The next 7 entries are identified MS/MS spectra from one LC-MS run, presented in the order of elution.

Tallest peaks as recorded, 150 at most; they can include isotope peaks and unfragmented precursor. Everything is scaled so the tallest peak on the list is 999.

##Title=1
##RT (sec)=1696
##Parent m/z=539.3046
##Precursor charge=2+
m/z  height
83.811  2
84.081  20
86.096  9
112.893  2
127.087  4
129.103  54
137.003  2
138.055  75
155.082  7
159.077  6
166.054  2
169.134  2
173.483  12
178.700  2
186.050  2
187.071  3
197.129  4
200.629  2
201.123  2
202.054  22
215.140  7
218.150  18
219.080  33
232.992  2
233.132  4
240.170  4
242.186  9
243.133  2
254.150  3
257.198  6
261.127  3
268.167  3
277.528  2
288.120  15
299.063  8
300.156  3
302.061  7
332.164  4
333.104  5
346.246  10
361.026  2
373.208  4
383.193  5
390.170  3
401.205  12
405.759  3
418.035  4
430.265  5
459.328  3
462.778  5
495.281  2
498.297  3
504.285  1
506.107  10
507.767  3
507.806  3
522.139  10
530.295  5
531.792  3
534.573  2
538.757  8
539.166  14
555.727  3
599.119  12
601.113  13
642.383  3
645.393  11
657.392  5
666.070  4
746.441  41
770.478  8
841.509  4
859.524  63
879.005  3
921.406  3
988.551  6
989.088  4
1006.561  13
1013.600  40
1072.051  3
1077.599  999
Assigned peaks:
| m/z | ion |
|---|---|
| 218.150 | y2 |
| 346.246 | y3 |
| 459.328 | y4 |
| 645.393 | y6 |
| 746.441 | y7 |
| 859.524 | y8 |
| 430.265 | y8++ |
| 1006.561 | y9 |
| 219.080 | b2 |
| 332.164 | b3 |
| 988.551 | b9 |
| 201.123 | y2-NH3 |
| 841.509 | y8-H2O |
| 155.082 | b2-CH4SO |
| 268.167 | b3-CH4SO |
| 530.295 | parent-H2O++ |
| 1077.599 | parent |
| 84.081 | immonium K-NH3 |
| 86.096 | immonium L/I |
Plausible peptides: {"AM[Oxidation]LTGELKKA": "probable, 90%"}
Molecular formula: C46H84N12O15S
Intensity explained: 73%
Measured neutral mass: 1076.595 Da
Order not shown by the fragments: G5-E6

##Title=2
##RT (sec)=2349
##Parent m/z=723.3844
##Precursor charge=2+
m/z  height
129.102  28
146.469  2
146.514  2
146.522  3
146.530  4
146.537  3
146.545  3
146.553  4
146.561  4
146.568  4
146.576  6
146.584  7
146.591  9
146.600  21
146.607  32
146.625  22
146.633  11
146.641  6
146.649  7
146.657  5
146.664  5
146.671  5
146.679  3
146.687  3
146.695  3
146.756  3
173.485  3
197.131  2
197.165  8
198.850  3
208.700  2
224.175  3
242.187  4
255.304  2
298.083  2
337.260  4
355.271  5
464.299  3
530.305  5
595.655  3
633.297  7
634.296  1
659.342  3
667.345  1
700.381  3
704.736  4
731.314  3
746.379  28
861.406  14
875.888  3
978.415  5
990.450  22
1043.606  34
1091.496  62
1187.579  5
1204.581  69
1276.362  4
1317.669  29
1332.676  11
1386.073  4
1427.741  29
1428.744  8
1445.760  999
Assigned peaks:
| m/z | ion |
|---|---|
| 530.305 | y4 |
| 659.342 | y5 |
| 746.379 | y6 |
| 861.406 | y7 |
| 990.450 | y8 |
| 1091.496 | y9 |
| 1204.581 | y10 |
| 1317.669 | y11 |
| 242.187 | b2 |
| 355.271 | b3 |
| 700.381 | b6 |
| 224.175 | b2-H2O |
| 337.260 | b3-H2O |
| 1445.760 | parent |
Plausible peptides: {"KLLTEDSENQRL": "secure, 99%"}
Molecular formula: C60H104N18O23
Intensity explained: 78%
Measured neutral mass: 1444.754 Da
Order not shown by the fragments: N9-L12

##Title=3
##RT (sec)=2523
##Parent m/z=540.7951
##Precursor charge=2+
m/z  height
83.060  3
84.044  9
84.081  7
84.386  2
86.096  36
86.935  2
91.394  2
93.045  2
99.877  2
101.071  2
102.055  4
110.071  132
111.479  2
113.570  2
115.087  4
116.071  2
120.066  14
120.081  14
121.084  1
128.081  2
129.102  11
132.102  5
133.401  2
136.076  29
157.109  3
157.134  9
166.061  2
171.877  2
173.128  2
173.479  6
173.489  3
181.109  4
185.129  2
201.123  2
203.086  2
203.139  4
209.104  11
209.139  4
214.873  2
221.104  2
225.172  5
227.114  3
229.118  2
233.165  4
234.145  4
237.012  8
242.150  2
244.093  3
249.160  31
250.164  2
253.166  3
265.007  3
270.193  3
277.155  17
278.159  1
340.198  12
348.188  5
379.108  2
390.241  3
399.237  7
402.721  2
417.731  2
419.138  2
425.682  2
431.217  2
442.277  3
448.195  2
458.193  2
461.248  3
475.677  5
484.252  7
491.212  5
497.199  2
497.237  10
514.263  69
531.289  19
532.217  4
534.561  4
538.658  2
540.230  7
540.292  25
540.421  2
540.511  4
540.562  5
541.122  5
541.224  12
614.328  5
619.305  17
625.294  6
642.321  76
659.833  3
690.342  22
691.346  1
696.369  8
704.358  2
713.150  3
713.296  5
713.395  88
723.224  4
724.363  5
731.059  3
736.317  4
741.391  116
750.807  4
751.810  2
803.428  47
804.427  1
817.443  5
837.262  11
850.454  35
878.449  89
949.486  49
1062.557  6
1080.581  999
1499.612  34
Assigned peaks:
| m/z | ion |
|---|---|
| 132.102 | y1 |
| 203.139 | y2 |
| 340.198 | y3 |
| 270.193 | b2 |
| 399.237 | b3 |
| 514.263 | b4 |
| 642.321 | b5 |
| 741.391 | b6 |
| 878.449 | b7 |
| 949.486 | b8 |
| 185.129 | y2-H2O |
| 253.166 | b2-NH3 |
| 497.237 | b4-NH3 |
| 625.294 | b5-NH3 |
| 724.363 | b6-NH3 |
| 431.217 | b7-NH3++ |
| 614.328 | a5 |
| 713.395 | a6 |
| 850.454 | a7 |
| 1080.581 | parent |
| 84.044 | immonium E-H2O |
| 86.096 | immonium L/I |
| 101.071 | immonium Q |
| 102.055 | immonium E |
| 110.071 | immonium H |
Plausible peptides: {"RLEDQVHAL": "secure, 99%"}
Molecular formula: C46H77N15O15
Intensity explained: 76%
Measured neutral mass: 1079.576 Da
Order not shown by the fragments: R1-L2

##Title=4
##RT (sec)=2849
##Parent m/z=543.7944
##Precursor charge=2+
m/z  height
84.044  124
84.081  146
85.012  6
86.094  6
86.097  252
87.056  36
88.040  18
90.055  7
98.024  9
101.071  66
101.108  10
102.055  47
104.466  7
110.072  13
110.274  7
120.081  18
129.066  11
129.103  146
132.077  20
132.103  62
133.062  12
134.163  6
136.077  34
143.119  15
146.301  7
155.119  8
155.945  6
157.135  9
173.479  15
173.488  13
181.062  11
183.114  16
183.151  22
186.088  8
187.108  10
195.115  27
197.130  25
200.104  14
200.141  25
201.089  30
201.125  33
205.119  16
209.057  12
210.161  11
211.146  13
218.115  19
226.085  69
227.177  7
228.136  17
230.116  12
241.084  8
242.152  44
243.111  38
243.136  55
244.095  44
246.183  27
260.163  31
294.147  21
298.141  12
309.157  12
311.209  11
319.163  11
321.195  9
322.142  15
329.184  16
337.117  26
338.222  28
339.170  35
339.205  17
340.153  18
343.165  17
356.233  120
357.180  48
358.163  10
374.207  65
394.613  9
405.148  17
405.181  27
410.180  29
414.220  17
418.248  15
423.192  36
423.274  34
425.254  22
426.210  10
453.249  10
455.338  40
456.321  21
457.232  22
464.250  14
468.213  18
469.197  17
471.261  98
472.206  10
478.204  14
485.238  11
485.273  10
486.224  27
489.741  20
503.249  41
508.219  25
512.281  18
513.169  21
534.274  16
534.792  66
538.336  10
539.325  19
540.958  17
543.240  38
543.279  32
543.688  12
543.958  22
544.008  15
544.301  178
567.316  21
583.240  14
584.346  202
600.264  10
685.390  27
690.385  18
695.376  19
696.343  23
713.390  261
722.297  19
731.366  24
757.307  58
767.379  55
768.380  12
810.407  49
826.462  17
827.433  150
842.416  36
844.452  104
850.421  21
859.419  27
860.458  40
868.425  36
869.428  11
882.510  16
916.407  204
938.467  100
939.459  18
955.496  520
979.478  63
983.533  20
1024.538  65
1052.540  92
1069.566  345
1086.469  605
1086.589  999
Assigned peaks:
| m/z | ion |
|---|---|
| 132.103 | y1 |
| 260.163 | y2 |
| 374.207 | y3 |
| 503.249 | y4 |
| 731.366 | y6 |
| 859.419 | y7 |
| 356.233 | b3 |
| 471.261 | b4 |
| 584.346 | b5 |
| 713.390 | b6 |
| 827.433 | b7 |
| 414.220 | b7++ |
| 955.496 | b8 |
| 242.152 | y2-H2O |
| 243.136 | y2-NH3 |
| 357.180 | y3-NH3 |
| 485.238 | y4-H2O |
| 486.224 | y4-NH3 |
| 210.161 | b2-H2O |
| 211.146 | b2-NH3 |
| 338.222 | b3-H2O |
| 339.205 | b3-NH3 |
| 453.249 | b4-H2O |
| 567.316 | b5-NH3 |
| 695.376 | b6-H2O |
| 810.407 | b7-NH3 |
| 938.467 | b8-NH3 |
| 101.108 | a1 |
| 685.390 | a6 |
| 534.792 | parent-H2O++ |
| 1086.589 | parent |
| 340.153 | int DLE-H2O |
| 343.165 | int VQD |
| 358.163 | int DLE |
| 472.206 | int DLEN |
| 84.044 | immonium E-H2O |
| 84.081 | immonium K-NH3 |
| 86.097 | immonium L/I |
| 87.056 | immonium N |
| 88.040 | immonium D |
| 101.071 | immonium Q |
| 102.055 | immonium E |
Plausible peptides: {"KVQDLENQL": "secure, 99%"}
Molecular formula: C46H79N13O17
Intensity explained: 51%
Measured neutral mass: 1085.574 Da
Order not shown by the fragments: K1-V2

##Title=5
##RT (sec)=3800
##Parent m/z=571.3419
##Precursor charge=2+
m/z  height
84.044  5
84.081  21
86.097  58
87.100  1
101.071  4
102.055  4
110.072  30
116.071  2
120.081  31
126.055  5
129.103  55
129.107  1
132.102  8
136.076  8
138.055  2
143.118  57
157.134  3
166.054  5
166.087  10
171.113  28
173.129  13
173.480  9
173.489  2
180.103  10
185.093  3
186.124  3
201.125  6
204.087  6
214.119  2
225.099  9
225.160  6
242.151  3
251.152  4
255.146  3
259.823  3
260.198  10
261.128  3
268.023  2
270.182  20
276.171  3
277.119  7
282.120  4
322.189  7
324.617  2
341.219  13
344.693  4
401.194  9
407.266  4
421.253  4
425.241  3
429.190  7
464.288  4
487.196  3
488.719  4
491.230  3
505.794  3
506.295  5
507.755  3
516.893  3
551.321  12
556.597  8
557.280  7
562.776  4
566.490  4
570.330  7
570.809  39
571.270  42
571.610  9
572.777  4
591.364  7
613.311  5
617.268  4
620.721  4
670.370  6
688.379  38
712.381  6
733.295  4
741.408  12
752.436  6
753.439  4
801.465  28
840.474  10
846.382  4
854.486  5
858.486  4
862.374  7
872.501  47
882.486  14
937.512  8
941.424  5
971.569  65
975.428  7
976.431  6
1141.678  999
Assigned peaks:
| m/z | ion |
|---|---|
| 132.102 | y1 |
| 260.198 | y2 |
| 407.266 | y3 |
| 464.288 | y4 |
| 551.321 | y5 |
| 688.379 | y6 |
| 344.693 | y6++ |
| 801.465 | y7 |
| 872.501 | y8 |
| 971.569 | y9 |
| 171.113 | b2 |
| 270.182 | b3 |
| 341.219 | b4 |
| 591.364 | b6 |
| 882.486 | b9 |
| 505.794 | b10++ |
| 670.370 | y6-H2O |
| 854.486 | y8-H2O |
| 143.118 | a2 |
| 1141.678 | parent |
| 282.120 | int HSG |
| 322.189 | int AIH |
| 429.190 | int HSGF |
| 84.081 | immonium K-NH3 |
| 86.097 | immonium L/I |
| 110.072 | immonium H |
| 120.081 | immonium F |
| 87.100 | immonium L/I isotope |
Plausible peptides: {"GIVAIHSGFKL": "secure, 99%"}
Molecular formula: C54H88N14O13
Intensity explained: 77%
Measured neutral mass: 1140.669 Da
Order not shown by the fragments: G1-I2

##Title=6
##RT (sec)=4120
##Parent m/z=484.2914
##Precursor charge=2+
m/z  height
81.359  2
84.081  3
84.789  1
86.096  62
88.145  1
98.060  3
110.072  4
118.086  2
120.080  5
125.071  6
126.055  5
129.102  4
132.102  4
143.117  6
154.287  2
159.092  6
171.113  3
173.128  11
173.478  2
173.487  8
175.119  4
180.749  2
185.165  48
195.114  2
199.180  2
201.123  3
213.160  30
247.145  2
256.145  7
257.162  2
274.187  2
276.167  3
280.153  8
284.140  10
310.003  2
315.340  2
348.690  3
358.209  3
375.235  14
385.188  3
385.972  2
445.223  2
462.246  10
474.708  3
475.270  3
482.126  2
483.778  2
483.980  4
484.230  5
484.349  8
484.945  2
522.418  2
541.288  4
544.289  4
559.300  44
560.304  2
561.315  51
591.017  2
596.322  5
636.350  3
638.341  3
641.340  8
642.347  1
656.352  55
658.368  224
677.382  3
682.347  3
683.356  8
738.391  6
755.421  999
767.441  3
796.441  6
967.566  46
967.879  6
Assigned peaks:
| m/z | ion |
|---|---|
| 118.086 | y1 |
| 274.187 | y2 |
| 375.235 | y3 |
| 561.315 | y4 |
| 658.368 | y5 |
| 755.421 | y6 |
| 213.160 | b2 |
| 257.162 | y2-NH3 |
| 358.209 | y3-NH3 |
| 544.289 | y4-NH3 |
| 641.340 | y5-NH3 |
| 738.391 | y6-NH3 |
| 185.165 | a2 |
| 195.114 | int PP |
| 256.145 | int PW-CO |
| 284.140 | int PW |
| 385.188 | int PWT |
| 541.288 | int PWTR |
| 638.341 | int PPWTR |
| 86.096 | immonium L/I |
| 159.092 | immonium W |
| 642.347 | y5-NH3 isotope |
Plausible peptides: {"LVPPWTRV": "secure, 99%"}
Molecular formula: C47H74N12O10
Intensity explained: 82%
Measured neutral mass: 966.568 Da
Order not shown by the fragments: L1-V2

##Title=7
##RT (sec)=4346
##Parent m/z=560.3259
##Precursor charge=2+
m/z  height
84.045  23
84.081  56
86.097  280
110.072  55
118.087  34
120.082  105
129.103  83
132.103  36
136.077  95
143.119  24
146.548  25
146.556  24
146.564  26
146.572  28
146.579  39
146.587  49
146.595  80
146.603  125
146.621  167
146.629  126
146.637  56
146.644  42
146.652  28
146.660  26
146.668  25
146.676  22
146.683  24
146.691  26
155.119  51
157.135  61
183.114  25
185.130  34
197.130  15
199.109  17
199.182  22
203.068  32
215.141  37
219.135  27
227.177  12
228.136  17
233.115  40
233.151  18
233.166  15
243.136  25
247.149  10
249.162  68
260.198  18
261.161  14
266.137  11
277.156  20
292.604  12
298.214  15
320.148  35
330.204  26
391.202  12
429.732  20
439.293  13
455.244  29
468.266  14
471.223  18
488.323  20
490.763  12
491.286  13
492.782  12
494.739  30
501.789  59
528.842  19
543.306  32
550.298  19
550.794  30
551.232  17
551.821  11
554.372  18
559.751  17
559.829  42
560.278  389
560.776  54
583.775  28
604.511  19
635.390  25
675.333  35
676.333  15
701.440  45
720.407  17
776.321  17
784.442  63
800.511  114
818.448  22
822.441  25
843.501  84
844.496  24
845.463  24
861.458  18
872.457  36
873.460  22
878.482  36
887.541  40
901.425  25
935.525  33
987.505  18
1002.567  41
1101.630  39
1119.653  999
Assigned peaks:
| m/z | ion |
|---|---|
| 118.087 | y1 |
| 233.115 | y2 |
| 320.148 | y3 |
| 822.441 | y7 |
| 935.525 | y8 |
| 468.266 | y8++ |
| 185.130 | b2 |
| 298.214 | b3 |
| 554.372 | b5 |
| 701.440 | b6 |
| 800.511 | b7 |
| 887.541 | b8 |
| 1002.567 | b9 |
| 501.789 | b9++ |
| 492.782 | b9-H2O++ |
| 157.135 | a2 |
| 551.821 | parent-NH3++ |
| 1119.653 | parent |
| 84.045 | immonium Q-NH3 |
| 84.081 | immonium K-NH3 |
| 86.097 | immonium L/I |
| 120.082 | immonium F |
Plausible peptides: {"ALIKQFVSDV": "secure, 99%"}
Molecular formula: C52H86N12O15
Intensity explained: 40%
Measured neutral mass: 1118.637 Da
Order not shown by the fragments: A1-L2, K4-Q5

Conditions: The sample material stems from Homo sapiens. Sample details: run type: fraction series; strain: SK-N-MC expressing HLA-A*02:01; material: cells; health: Ewing sarcoma; treatment: untreated; extract: HLA class I peptides (bb7.2 immunoprecipitation); fraction: 6. There was no protease digestion in this experiment. Analysis was carried out on Orbitrap Fusion.